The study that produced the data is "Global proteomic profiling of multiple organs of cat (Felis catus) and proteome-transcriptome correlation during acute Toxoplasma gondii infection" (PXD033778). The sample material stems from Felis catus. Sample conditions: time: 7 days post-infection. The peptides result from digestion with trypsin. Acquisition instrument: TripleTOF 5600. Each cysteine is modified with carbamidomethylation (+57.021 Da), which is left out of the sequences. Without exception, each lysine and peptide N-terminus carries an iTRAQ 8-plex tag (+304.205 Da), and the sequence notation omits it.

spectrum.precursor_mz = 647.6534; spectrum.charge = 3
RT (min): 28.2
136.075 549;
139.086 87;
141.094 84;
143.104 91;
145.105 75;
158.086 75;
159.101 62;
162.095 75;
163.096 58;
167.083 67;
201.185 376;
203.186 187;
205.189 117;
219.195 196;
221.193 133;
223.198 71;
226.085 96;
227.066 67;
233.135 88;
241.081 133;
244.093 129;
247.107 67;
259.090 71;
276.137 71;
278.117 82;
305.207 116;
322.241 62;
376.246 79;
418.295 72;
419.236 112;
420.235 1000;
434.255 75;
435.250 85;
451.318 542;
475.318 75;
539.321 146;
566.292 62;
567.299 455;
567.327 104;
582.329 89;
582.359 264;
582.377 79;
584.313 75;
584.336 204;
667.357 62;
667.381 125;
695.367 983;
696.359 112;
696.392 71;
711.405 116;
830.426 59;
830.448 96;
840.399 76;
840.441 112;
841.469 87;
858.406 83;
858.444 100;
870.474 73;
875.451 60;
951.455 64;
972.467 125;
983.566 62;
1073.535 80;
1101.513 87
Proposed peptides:
- DFQYNEEEMK: high, 99%
PTMs: only the fixed ones; Calculated mass: 1939.9447 Da; Precursor mass error: -3.3 ppm; Explained intensity: 52%; Backbone bonds with an ion: 9 of 9; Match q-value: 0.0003; Precursor neutral mass: 1939.938 Da; Residues the ladder does not order: none
Peak labels:
136.075 → Imm-Y
241.081 → int(EE-18)
244.093 → int(NE)
259.090 → int(EE)
420.235 → b1
451.318 → y1
539.321 → a2
567.299 → b2
582.359 → y2
667.381 → a3
695.367 → b3
711.405 → y3
840.441 → y4
858.444 → b4
972.467 → b5
1101.513 → b6